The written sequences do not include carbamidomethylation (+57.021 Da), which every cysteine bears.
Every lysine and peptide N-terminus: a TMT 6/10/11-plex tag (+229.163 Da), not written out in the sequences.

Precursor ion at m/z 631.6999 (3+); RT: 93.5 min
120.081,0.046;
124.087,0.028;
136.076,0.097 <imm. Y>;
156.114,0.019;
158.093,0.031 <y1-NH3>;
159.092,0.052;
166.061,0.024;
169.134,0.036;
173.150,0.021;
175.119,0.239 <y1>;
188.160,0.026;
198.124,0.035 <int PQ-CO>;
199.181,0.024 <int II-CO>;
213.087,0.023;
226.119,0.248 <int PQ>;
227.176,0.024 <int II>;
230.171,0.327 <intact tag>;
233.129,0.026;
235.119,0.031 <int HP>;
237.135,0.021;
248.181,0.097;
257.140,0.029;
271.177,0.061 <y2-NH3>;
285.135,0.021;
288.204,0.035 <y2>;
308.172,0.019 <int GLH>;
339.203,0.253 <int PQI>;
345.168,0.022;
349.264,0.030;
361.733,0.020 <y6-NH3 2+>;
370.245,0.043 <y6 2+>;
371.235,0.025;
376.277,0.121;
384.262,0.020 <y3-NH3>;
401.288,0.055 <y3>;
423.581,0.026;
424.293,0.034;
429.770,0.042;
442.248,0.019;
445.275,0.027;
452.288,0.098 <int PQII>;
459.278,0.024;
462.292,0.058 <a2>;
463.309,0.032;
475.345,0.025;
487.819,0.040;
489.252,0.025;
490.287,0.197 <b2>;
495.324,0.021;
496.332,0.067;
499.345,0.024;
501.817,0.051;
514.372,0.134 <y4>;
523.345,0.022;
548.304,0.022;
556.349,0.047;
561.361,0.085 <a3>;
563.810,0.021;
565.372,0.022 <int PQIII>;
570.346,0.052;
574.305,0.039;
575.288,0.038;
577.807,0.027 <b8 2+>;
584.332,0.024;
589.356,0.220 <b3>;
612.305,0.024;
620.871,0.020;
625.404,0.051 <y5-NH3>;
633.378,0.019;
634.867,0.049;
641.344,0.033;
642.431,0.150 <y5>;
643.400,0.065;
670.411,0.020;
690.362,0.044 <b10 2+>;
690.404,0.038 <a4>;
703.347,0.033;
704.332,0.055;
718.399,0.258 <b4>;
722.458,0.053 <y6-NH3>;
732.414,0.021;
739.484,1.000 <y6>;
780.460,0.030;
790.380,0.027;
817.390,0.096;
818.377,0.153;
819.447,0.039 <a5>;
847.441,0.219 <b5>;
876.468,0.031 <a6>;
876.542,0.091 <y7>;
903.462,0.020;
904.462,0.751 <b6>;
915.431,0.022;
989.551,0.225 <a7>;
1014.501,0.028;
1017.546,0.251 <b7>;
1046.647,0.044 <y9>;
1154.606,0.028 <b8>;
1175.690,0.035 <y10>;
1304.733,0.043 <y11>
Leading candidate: PYVEEGLHPQIIIR (confidence 0.99)
Elemental formula: C85[13C]4H142N21[15N]O23; Error: +3.0 ppm; Matched intensity: 73%; Protein match: T-complex protein 1 subunit eta (Cct7, P80313); Protein's organism: Mus musculus; Order not fixed by the main ion series: P1-Y2

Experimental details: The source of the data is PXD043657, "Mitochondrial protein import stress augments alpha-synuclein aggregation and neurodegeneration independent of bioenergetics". The material is from Mus musculus. Digestion of the proteins employed trypsin. Note that the instrument was Orbitrap Fusion Lumos.